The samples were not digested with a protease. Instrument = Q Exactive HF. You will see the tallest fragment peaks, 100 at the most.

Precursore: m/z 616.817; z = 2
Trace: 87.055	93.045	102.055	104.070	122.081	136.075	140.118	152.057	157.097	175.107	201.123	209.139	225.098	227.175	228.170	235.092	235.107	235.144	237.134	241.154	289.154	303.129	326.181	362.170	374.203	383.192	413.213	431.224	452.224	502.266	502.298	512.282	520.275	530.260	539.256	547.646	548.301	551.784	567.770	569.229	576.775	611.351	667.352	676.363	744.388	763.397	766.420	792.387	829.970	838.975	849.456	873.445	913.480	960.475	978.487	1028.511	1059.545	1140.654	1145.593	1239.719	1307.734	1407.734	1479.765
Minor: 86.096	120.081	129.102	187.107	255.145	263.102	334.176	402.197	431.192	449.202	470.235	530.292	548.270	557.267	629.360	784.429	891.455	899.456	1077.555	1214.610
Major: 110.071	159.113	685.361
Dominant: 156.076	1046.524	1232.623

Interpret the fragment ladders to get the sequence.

The neutral mass of the precursor (m/z 616.817, 2+) is 1231.619 Da.

y series, read from the C-terminus, beginning at water plus a proton (19.018):
y1 156.076: +137.058 = H
y2 255.145: +99.069 = V
y3 326.181: +71.036 = A
y4 413.213: +87.032 = S
y5 470.235: +57.022 = G
y6 557.267: +87.032 = S
y7 685.361: +128.094 = K
y8 784.429: +99.068 = V
y9 899.456: +115.027 = D
y10 1046.524: +147.068 = F
y11 1145.593: +99.069 = V
Spacing between the final y ion and MH+: 87.03 = S

From a start of one proton (1.007), the b ions read from the N-terminal end:
b2 187.107: +186.100 = a gap that could be S + V
b3 334.176: +147.069 = F
b4 449.202: +115.026 = D
b5 548.270: +99.068 = V
b6 676.363: +128.093 = K
b7 763.397: +87.034 = S
b? 978.487: +215.090 = a gap that could be N + T, or Q + S
b? 1077.555: +99.068 = V
Mass difference, last b ion to MH+ minus H2O: 137.06 = H

SVFDVKSGSAVH, calculated mass 1231.620 Da, is the peptide that was matched.

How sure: firm
Identified fragments: 156.076 y1, 255.145 y2, 326.181 y3, 413.213 y4, 470.235 y5, 557.267 y6, 685.361 y7, 784.429 y8, 899.456 y9, 1046.524 y10, 1145.593 y11, 187.107 b2, 334.176 b3, 449.202 b4, 548.270 b5, 676.363 b6, 763.397 b7, 978.487 b10, 1077.555 b11, 237.134 y2-H2O, 452.224 y5-H2O, 539.256 y6-H2O, 667.352 y7-H2O, 766.420 y8-H2O, 1028.511 y10-H2O, 431.192 b4-H2O, 530.260 b5-H2O, 402.197 b8-NH3²⁺, 960.475 b10-H2O, 1059.545 b11-H2O, 159.113 a2, 520.275 a5, 1232.623 prec, 228.170 internal-VK, 235.107 internal-FD-CO, 263.102 internal-FD, 303.129 internal-SGSA, 362.170 internal-VFD, 110.071 Imm-H, 120.081 Imm-F